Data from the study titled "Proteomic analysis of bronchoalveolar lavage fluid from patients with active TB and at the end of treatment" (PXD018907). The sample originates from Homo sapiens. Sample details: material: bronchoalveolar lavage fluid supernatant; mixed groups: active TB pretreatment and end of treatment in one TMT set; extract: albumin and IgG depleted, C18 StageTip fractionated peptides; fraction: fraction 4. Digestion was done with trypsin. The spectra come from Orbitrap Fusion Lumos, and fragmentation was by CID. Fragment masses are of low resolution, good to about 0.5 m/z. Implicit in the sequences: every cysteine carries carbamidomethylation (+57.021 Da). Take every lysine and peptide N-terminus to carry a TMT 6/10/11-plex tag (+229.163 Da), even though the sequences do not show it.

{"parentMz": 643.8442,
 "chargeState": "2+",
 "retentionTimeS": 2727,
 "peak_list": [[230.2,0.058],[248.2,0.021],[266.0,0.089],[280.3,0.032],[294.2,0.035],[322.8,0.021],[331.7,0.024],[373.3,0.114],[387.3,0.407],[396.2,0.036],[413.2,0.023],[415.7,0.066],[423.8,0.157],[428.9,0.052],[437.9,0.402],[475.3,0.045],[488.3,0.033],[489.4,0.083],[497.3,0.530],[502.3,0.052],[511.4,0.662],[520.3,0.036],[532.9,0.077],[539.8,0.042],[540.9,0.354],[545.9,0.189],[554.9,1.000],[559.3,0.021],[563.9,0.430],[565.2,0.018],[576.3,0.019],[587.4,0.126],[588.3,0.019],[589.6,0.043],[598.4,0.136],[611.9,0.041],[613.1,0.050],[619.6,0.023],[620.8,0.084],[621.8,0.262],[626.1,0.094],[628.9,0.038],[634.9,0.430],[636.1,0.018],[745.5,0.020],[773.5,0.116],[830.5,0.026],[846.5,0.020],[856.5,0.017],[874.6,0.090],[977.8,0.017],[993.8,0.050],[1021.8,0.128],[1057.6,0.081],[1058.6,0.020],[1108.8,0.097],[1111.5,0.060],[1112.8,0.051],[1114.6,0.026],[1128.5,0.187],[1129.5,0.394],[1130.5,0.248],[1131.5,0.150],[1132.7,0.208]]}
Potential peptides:
- KGETFSC	95%
Mods: only the fixed ones
Molecular formula: C50[13C]8H93N11[15N]2O17S
Monoisotopic mass: 1285.6742 Da
Error: -0.3 ppm
Intensity explained: 36%
Cleavages seen: 5 of 6
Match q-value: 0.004
Peptide ends: one end was not made by the enzyme
Order not fixed by the main ion series: G2-E3
Peaks accounted for:
  248.2 y2-H2O
  266.0 y2
  396.2 y3-NH3
  413.2 y3
  437.9 b4++
  511.4 b5++
  554.9 b6++
  559.3 a1
  587.4 b1
  588.3 b1 13C
  634.9 precursor-H2O++
  745.5 a3
  773.5 b3
  856.5 b4-H2O
  874.6 b4